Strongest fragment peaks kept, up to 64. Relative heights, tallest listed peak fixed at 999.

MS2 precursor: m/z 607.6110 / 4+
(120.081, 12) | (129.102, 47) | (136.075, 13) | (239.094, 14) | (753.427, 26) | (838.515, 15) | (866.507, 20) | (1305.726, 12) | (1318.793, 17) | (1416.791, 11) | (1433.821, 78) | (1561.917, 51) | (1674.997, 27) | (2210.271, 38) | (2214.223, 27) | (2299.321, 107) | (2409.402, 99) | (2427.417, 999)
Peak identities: y11 (1318.793); y12 (1433.821); y13 (1561.917); y14 (1674.997); b6 (753.427); b7 (866.507); b18 (2210.271); y1-H2O (129.102); y12-NH3 (1416.791); a7 (838.515); parent (2427.417); immonium F (120.081)
Top hit: PRKIEEIKDFLLTARRKDAK
Match confidence: 0.90
Mods: none
Molecular formula: C108H187N33O30
Precursor mass error: +1.1 ppm
Neutral mass: 2426.415 Da

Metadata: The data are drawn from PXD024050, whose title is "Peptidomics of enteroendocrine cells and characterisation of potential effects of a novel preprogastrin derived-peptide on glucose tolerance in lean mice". Organism: Mus musculus. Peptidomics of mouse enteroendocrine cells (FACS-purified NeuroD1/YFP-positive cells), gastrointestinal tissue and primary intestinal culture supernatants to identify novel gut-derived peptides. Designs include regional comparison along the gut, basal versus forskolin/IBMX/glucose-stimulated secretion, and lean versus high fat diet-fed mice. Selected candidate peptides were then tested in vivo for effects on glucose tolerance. Protease: none. Recorded on Q Exactive.